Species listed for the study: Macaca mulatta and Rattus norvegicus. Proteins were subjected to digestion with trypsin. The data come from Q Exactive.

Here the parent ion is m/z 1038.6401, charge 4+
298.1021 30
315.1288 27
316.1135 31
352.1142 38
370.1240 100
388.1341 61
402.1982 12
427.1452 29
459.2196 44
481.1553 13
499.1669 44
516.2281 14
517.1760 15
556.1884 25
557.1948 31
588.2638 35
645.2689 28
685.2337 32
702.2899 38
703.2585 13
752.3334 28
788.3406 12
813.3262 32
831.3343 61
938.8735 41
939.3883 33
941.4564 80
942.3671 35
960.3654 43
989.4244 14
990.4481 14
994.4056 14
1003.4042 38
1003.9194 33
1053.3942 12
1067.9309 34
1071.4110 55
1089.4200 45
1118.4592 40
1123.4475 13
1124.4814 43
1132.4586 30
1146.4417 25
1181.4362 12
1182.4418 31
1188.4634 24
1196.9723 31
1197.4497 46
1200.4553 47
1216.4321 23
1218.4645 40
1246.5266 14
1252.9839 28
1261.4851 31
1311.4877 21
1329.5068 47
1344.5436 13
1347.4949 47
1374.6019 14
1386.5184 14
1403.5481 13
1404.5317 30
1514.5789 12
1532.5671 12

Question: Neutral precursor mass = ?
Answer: Using (m/z − 1.00728) × 4, the mass is 4150.531 Da.

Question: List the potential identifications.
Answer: EEEEGEKEEEEGQEEEEEEEDEGAKSDQAEEGGS[Phospho]EK (99%)

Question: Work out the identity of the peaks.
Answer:
370.1240,b3-H2O
388.1341,b3
831.3343,b7
1071.4110,b9-H2O
1200.4553,b10-H2O
1347.4949,b11
1089.4200,b9
499.1669,b4-H2O
459.2196,y5-H3PO4
1118.4592,y11-H3PO4
1218.4645,b10
1003.4042,y19-H3PO4^2
588.2638,y6-H3PO4
942.3671,b8-H2O
1067.9309,y20-H3PO4^2
813.3262,b7-H2O
685.2337,b6-H2O
557.1948,y5
1196.9723,y22-H3PO4^2
316.1135,internal-EEG
1261.4851,y23-H3PO4^2
1404.5317,b12
298.1021,internal-EEG-H2O
1132.4586,y21-H3PO4^2
752.3334,y15-H3PO4^2
315.1288,internal-EGQ
556.1884,b5-H2O
1216.4321,y11
517.1760,b4
1374.6019,y14-H3PO4
1386.5184,b12-H2O
516.2281,internal-EKEE
1514.5789,b13-H2O
1181.4362,y21^2
788.3406,y8-H3PO4
1532.5671,b13
402.1982,y4-H3PO4